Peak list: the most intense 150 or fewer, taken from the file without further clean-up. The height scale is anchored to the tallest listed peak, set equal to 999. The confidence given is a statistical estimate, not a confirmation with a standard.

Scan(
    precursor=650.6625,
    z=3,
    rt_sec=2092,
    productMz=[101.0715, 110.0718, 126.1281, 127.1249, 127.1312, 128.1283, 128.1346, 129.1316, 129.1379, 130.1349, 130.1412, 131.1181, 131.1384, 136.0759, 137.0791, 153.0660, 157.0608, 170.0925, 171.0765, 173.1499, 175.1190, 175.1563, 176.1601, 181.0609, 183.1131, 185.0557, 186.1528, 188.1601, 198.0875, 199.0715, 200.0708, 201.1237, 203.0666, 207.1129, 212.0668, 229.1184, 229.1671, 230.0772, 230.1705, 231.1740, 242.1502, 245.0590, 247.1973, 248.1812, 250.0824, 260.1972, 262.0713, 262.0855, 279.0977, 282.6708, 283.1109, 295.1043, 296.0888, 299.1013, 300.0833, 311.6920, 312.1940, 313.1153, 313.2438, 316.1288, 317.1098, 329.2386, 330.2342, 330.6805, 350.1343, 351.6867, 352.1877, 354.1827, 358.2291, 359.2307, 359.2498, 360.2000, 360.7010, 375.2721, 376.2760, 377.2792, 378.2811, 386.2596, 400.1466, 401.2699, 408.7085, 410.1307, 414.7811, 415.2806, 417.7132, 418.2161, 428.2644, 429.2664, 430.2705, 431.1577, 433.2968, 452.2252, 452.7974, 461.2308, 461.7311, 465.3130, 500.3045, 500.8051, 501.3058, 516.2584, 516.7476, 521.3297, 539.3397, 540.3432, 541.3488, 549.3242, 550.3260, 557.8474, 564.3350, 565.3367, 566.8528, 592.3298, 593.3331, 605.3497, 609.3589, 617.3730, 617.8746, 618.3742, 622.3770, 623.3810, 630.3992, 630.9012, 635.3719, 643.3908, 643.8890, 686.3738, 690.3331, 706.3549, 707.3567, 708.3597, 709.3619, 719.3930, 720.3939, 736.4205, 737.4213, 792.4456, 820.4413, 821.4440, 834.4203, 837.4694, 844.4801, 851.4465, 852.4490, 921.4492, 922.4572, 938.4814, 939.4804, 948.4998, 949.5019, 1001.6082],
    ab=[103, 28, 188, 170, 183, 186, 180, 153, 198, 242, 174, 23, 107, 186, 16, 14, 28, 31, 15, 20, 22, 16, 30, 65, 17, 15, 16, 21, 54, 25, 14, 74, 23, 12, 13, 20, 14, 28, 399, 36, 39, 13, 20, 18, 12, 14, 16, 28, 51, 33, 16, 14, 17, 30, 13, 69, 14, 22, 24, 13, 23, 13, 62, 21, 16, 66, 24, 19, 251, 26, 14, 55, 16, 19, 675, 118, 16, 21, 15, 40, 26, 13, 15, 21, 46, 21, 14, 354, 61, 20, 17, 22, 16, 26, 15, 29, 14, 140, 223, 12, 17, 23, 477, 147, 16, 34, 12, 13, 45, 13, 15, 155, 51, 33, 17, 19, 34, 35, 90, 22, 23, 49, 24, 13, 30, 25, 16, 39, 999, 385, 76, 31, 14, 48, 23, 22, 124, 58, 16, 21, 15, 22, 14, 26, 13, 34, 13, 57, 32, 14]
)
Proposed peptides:
- (+229.16)-QAYDLQSDNM(+15.99)YK(+229.16) (prob. 99%)
Chemical formula: C79[13C]8H134N18[15N]2O28S | Theoretical neutral mass: 1948.9606 Da | Intensity explained: 76% | Bonds covered: 9 of 11 | Measured neutral mass: 1948.966 Da
Interpreted peaks: 101.0715: immonium Q | 126.1281: tag reporter | 127.1249: tag reporter | 127.1312: tag reporter | 128.1283: tag reporter | 128.1346: tag reporter | 129.1316: tag reporter | 129.1379: tag reporter | 130.1349: tag reporter | 130.1412: tag reporter | 131.1384: tag reporter | 136.0759: immonium Y | 137.0791: immonium Y iso1 | 185.0557: int. SD-H2O | 201.1237: int. DL-CO | 203.0666: int. SD | 229.1184: int. DL | 230.0772: int. DN | 230.1705: cleaved tag | 231.1740: cleaved tag iso1 | 242.1502: int. LQ | 262.0855: int. NM(+15.99) | 279.0977: int. YD | 299.1013: int. SDN-H2O | 317.1098: int. SDN | 330.2342: a1 | 350.1343: int. AYD | 358.2291: b1 | 359.2307: b1 iso1 | 359.2498: y1-NH3 | 376.2760: y1 | 377.2792: y1 iso1 | 378.2811: y1 iso2 | 401.2699: a2 | 429.2664: b2 | 430.2705: b2 iso1 | 521.3297: y2-H2O | 539.3397: y2 | 540.3432: y2 iso1 | 541.3488: y2 iso2 | 564.3350: a3 | 565.3367: a3 iso1 | 592.3298: b3 | 593.3331: b3 iso1 | 622.3770: y3-CH4SO | 623.3810: y3-CH4SO iso1 | 686.3738: y3 | 690.3331: b4-NH3 | 707.3567: b4 | 708.3597: b4 iso1 | 709.3619: b4 iso2 | 736.4205: y4-CH4SO | 737.4213: y4-CH4SO iso1 | 792.4456: a5 | 820.4413: b5 | 821.4440: b5 iso1 | 851.4465: y5-CH4SO | 852.4490: y5-CH4SO iso1 | 938.4814: y6-CH4SO | 939.4804: y6-CH4SO iso1 | 948.4998: b6 | 949.5019: b6 iso1

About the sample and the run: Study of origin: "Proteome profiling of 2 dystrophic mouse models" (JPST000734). The origin of the sample is Mus musculus. Conditions of this sample: strain: C57BL/6 background; material: tibialis anterior muscle; health: mixed: healthy and Duchenne muscular dystrophy models; time: 80 weeks of age; multiplexed genotypes: wild type, mdx, mdx52 (3 mice each); fraction: IEF fraction 29. Digestion: trypsin. Instrument: Q Exactive (fragmentation by HCD).